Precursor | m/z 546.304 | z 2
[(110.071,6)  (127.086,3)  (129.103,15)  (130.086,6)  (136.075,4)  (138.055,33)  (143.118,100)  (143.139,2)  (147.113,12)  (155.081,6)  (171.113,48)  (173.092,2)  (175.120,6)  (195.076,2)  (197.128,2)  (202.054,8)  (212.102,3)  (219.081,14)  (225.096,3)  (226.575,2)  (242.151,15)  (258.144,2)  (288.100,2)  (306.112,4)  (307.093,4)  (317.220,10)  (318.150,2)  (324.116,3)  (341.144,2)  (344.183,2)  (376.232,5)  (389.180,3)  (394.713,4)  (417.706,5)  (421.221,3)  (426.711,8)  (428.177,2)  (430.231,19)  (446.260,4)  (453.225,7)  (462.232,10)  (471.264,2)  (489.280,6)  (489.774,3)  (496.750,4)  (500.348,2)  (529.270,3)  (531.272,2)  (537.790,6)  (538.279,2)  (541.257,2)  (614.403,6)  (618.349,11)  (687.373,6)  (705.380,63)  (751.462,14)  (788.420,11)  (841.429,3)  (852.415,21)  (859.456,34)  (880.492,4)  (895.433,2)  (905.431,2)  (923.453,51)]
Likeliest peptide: NPEHNVLLR
Probability correct: 90%
Mods: none; Theoretical neutral mass: 1090.5883 Da; Share of listed intensity explained: 10%; Cleavages seen: 6 of 8; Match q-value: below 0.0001; Residues whose order the peaks leave open: V6-L8
Fragment assignments:
y1: 175.120
y4: 500.348
y5: 614.403
y6: 751.462
y6^2: 376.232
y7: 880.492
y8^2: 489.280
b2: 212.102
b3: 341.144
b2-NH3: 195.076
b3-NH3: 324.116
parent-NH3^2: 537.790
immonium H: 110.071
Further peaks fit a co-eluting peptide: AVAM[Oxidation]SATEGLK (2+, m/z 547.28): y1 147.113, b2 171.113, b3 242.151, y3 317.220, y4 446.260, y6 618.349, y7 705.380, y8 852.415, y9 923.453

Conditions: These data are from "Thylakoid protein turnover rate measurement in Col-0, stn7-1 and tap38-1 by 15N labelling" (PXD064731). Organism of origin: Arabidopsis thaliana. Sample details: strain: Col-0; genotype: wild type; treatment: 15N metabolic labelling. Peptides were generated by digestion with trypsin. Tandem mass spectra were obtained on Orbitrap Exploris 240 by means of HCD fragmentation.